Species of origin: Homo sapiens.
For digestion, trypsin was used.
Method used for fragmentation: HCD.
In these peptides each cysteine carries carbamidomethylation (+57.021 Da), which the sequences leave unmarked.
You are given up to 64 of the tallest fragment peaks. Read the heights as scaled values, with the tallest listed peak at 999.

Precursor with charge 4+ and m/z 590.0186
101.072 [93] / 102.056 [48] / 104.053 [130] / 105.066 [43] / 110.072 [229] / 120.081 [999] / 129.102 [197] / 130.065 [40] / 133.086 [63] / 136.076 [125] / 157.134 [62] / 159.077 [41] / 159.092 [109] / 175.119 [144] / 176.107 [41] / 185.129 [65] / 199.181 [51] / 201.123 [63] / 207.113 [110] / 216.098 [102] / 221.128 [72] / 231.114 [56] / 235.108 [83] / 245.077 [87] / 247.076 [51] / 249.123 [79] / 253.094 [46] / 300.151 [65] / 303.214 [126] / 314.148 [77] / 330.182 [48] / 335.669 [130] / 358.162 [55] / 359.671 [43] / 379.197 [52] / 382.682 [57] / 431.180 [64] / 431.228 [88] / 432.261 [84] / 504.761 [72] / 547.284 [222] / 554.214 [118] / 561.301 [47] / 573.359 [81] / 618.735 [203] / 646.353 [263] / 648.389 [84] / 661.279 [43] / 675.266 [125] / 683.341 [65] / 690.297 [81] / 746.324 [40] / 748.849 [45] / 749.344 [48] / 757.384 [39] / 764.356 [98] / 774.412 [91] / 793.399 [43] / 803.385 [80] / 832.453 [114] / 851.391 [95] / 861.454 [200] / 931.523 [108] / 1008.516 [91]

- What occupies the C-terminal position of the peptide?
  Arginine, i.e. R.

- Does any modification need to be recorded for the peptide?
  No, none to report.

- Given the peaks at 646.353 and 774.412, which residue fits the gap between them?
  Here the gap is 128.059, a match for glutamine (Q) with its residue mass of 128.059.

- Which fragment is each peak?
  175.12 is y1 +R | 303.21 is y2 +K | 432.26 is y3 +E | 547.28 is y4 +D | 646.35 is y5 +V | 774.41 is y6 +Q | 861.45 is y7 +S | 431.23 is y7++ | 1008.52 is y8 +F | 504.76 is y8++ | 561.30 is y9++ +L | 683.34 is y11++ +DE | 748.85 is y12++ +M | 253.09 is b2 +HD | 746.32 is b6 | 431.18 is b7++ +D | 554.21 is b9++ +MD | 618.74 is b10++ +E | 675.27 is b11++ +L | 757.38 is y6-NH3 | 379.20 is y6-NH3++ | 207.11 is internal FS-CO | 216.10 is internal SQ | 235.11 is internal FS | 245.08 is internal DE | 247.08 is internal DM | 358.16 is internal DEL | 101.07 is imm. Q | 102.06 is imm. E | 104.05 is imm. M | 110.07 is imm. H | 120.08 is imm. F | 136.08 is imm. Y

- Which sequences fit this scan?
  {"HDKYMADMDELFSQVDEKR": "very high, 99%"}

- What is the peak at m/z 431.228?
  You are looking at y7++ at m/z 431.228, which corresponds to the last 7 residues (SQVDEKR), charge 2+.

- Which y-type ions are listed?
  y1, y2, y3, y4, y5, y6, y7, y8, y9, y11 and y12.